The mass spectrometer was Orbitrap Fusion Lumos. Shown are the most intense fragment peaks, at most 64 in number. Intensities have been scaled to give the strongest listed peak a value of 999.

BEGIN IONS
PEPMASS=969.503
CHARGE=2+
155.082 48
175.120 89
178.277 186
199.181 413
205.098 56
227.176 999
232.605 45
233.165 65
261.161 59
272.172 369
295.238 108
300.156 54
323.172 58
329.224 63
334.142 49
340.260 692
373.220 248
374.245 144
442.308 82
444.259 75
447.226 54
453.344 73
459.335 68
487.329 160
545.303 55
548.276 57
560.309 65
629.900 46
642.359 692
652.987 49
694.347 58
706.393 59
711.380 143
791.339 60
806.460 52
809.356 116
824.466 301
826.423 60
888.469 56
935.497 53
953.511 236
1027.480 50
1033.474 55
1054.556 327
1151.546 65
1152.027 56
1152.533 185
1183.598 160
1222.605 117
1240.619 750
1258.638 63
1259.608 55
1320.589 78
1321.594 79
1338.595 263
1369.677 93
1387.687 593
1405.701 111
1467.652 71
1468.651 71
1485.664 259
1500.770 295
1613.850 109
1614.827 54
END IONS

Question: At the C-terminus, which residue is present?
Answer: It is arginine (R).

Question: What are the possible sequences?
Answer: ILLLFGETELS[+79.9663]PTATPR
How sure: secure, 99%

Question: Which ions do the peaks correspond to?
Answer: 227.18 b2, 1240.62 y12-H3PO4, 340.26 b3, 642.36 y6, 1387.69 y13-H3PO4, 199.18 a2, 272.17 y2, 1054.56 y10-H3PO4, 824.47 y8-H3PO4, 1500.77 y14-H3PO4, 1338.60 y12, 1485.66 y13, 373.22 y3, 953.51 y9-H3PO4, 1152.53 y10, 1183.60 y11-H3PO4, 487.33 int LLLF, 374.25 int LLF, 711.38 y7-H3PO4, 809.36 y7, 1613.85 y15-H3PO4, 175.12 y1, 1321.59 y12-H2O 13C, 1320.59 y12-H2O, 444.26 y4, 453.34 b4, 1468.65 y13-NH3, 1467.65 y13-H2O, 233.17 int LF-CO, 261.16 int LF, 694.35 y13-H3PO4^2, 205.10 int FG, 545.30 y5, 1033.47 y9-H2O, 447.23 int LFGE, 1614.83 y15-H3PO4 13C, 334.14 int FGE

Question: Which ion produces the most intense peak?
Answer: The peak at m/z 227.176 belongs to b2, i.e. the first 2 residues (IL), charge 1+.

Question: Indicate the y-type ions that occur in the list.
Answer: y1, y2, y3, y4, y5, y6, y7, y10, y12 and y13.